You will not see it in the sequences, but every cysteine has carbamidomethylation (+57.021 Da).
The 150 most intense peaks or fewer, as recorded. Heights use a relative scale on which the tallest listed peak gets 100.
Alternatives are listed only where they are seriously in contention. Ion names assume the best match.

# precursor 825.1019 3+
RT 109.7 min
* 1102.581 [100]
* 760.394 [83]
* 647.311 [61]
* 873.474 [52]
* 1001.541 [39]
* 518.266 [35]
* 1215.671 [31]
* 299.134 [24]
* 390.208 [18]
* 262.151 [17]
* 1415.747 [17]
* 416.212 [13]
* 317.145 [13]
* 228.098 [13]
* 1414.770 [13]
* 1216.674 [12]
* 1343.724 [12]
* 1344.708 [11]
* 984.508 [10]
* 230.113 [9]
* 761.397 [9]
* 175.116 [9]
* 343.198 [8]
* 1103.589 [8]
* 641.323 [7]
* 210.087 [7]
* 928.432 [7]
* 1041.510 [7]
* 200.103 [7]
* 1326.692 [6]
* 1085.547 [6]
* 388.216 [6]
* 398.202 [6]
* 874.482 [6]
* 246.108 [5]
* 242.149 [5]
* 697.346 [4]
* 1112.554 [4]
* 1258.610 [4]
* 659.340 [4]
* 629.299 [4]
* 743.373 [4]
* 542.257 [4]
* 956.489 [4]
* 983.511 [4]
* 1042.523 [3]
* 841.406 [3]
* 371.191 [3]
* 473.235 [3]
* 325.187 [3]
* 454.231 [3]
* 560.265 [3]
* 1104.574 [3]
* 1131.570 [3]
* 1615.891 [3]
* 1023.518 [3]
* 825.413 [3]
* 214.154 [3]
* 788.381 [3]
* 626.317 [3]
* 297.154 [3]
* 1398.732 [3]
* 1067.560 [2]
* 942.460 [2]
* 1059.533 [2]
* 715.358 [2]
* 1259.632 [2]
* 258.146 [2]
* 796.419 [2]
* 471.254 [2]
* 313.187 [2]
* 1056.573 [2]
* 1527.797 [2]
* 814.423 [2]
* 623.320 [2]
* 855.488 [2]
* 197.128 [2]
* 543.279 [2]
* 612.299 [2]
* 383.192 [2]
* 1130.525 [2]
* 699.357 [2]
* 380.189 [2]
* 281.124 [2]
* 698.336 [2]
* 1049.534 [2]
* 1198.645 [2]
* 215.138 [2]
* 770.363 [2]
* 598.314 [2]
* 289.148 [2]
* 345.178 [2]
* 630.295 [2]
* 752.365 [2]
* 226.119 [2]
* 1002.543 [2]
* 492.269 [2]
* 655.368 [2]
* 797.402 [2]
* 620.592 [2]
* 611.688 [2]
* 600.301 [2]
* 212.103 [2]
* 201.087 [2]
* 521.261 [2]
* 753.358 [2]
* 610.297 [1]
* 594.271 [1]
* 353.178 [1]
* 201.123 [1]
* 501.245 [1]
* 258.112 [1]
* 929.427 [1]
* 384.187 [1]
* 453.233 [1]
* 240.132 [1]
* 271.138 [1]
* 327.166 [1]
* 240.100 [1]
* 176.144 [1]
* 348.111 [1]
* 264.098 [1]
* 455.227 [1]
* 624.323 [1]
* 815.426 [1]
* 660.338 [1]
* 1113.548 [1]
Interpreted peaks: 175.116 [y1] | 262.151 [y2] | 390.208 [y3] | 518.266 [y4] | 647.311 [y5] | 760.394 [y6] | 873.474 [y7] | 1001.541 [y8] | 1102.581 [y9] | 1215.671 [y10] | 1343.724 [y11] | 1414.770 [y12] | 246.108 [b3] | 317.145 [b4] | 416.212 [b5] | 473.235 [b6] | 560.265 [b7] | 659.340 [b8] | 788.381 [b9] | 1059.533 [b12] | 1258.610 [b14] | 501.245 [y4-NH3] | 629.299 [y5-H2O] | 743.373 [y6-NH3] | 983.511 [y8-H2O] | 984.508 [y8-NH3] | 492.269 [y8-H2O++] | 1085.547 [y9-NH3] | 543.279 [y9-NH3++] | 1198.645 [y10-NH3] | 1326.692 [y11-NH3] | 228.098 [b3-H2O] | 299.134 [b4-H2O] | 398.202 [b5-H2O] | 455.227 [b6-H2O] | 542.257 [b7-H2O] | 641.323 [b8-H2O] | 770.363 [b9-H2O] | 841.406 [b10-H2O] | 928.432 [b11-H2O] | 1041.510 [b12-H2O] | 1112.554 [b13-H2O] | 289.148 [a4] | 388.216 [a5] | 197.128 [internal IT-H2O] | 200.103 [internal AQ] | 201.087 [internal EA] | 201.123 [internal SL] | 212.103 [internal TQ-H2O] | 214.154 [internal QI-CO] | 215.138 [internal IT] | 230.113 [internal TQ] | 240.132 [internal SAV-H2O] | 242.149 [internal QI] | 258.146 [internal SAV] | 313.187 [internal LAQ] | 325.187 [internal QIT-H2O] | 343.198 [internal QIT] | 345.178 [internal SSAV] | 371.191 [internal LEQ] | 471.254 [internal QITQ] | 660.338 [b8 13C] | 761.397 [y6 13C] | 874.482 [y7 13C] | 929.427 [b11-H2O 13C] | 1002.543 [y8 13C] | 1103.589 [y9 13C] | 1113.548 [b13-H2O 13C] | 1216.674 [y10 13C]
Likeliest peptide: ASSAVGSVEASLAQITQLLEQQSR [almost certain]
Mods: none | Precursor mass error: +0.8 ppm | Bonds covered: 19 of 23 | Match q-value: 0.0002 | Protein: Coronin (SMACR_02227, A0A8S8ZN49) | Residues: 538-561 | Measured neutral mass: 2472.284 Da | Cleavage: one end was not made by the enzyme

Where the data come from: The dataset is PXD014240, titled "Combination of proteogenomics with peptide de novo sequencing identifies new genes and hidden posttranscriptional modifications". Derived from Sordaria macrospora. Recorded for this sample: strain: R19027 (wild type); genotype: wild type; genome: PRJNA391581; material: mycelium; time: 7 days; medium: BMM liquid medium; method: trypsin digestion, pH 8. Peptides were produced with trypsin as the protease.